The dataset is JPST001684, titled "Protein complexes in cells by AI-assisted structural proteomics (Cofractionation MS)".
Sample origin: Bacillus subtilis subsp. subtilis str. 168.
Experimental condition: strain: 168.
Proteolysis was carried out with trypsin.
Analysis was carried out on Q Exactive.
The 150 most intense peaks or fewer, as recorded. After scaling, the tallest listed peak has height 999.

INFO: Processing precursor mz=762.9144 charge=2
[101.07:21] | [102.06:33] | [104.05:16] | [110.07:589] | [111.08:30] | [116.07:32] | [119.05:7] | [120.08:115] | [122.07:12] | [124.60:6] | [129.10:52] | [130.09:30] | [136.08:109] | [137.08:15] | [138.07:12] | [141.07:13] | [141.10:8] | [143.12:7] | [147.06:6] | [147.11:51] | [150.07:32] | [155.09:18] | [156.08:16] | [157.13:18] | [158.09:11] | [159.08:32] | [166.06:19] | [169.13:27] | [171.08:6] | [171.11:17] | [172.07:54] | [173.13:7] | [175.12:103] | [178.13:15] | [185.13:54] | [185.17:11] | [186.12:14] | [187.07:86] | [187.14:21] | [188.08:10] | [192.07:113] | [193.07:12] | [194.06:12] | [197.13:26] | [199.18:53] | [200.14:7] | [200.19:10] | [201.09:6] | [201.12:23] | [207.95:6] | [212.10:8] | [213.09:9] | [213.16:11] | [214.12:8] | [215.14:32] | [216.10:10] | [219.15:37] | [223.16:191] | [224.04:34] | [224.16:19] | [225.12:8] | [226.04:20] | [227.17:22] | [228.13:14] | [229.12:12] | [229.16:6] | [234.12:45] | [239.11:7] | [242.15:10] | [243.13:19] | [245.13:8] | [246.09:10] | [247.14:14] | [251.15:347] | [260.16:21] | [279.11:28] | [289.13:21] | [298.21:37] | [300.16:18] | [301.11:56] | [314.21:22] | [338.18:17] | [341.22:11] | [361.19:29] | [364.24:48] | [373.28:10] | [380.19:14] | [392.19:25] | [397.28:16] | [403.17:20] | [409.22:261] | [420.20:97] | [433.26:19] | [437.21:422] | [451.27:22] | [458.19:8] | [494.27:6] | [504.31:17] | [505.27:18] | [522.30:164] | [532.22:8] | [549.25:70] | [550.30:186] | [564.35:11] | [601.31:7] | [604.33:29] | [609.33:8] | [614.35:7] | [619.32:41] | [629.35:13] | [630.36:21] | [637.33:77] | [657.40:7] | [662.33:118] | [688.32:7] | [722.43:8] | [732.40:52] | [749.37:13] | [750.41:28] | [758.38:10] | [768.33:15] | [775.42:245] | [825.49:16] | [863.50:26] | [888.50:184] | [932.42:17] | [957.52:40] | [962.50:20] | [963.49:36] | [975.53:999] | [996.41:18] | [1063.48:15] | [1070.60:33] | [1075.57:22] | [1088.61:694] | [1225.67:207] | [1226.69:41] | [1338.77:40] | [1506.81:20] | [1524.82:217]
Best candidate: GELHLSILIENMR [very high, 99%]
Modified residues: none
Calculated monoisotopic mass: 1523.8130 Da
Precursor mass error: +0.8 ppm
Protein match: Large ribosomal subunit assembly factor BipA (bipA, O07631)
Residues: 364-376
Precursor neutral mass: 1523.814 Da
Order not shown by the fragments: G1-E2, N11-M12
Fragment ions: 175.12 = y1 +R, 420.20 = y3 +NM, 549.25 = y4 +E, 662.33 = y5 +I, 775.42 = y6 +L, 888.50 = y7 +I, 975.53 = y8 +S, 1088.61 = y9 +L, 1225.67 = y10 +H, 1338.77 = y11 +L, 187.07 = b2 +GE, 300.16 = b3 +L, 437.21 = b4 +H, 550.30 = b5 +L, 637.33 = b6 +S, 750.41 = b7 +I, 863.50 = b8 +L, 158.09 = y1-NH3, 289.13 = y2-NH3, 403.17 = y3-NH3, 532.22 = y4-NH3, 957.52 = y8-H2O, 1070.60 = y9-H2O, 604.33 = y10-H2O 2+, 619.32 = b6-H2O, 732.40 = b7-H2O, 159.08 = a2, 409.22 = a4, 522.30 = a5, 609.33 = a6, 1524.82 = parent, 173.13 = int(LS-CO), 199.18 = int(IL-CO), 201.12 = int(LS), 215.14 = int(EL-CO), 223.16 = int(LH-CO), 225.12 = int(EL-H2O), 227.17 = int(IL), 243.13 = int(EL), 246.09 = int(NM), 251.15 = int(LH), 314.21 = int(LSI), 338.18 = int(HLS), 364.24 = int(LHL), 380.19 = int(ELH), 451.27 = int(LHLS), 102.06 = immonium E, 104.05 = immonium M, 110.07 = immonium H, 111.08 = immonium H iso1, 188.08 = b2 iso1, 200.19 = int(IL-CO) iso1, 224.16 = int(LH-CO) iso1, 1226.69 = y10 iso1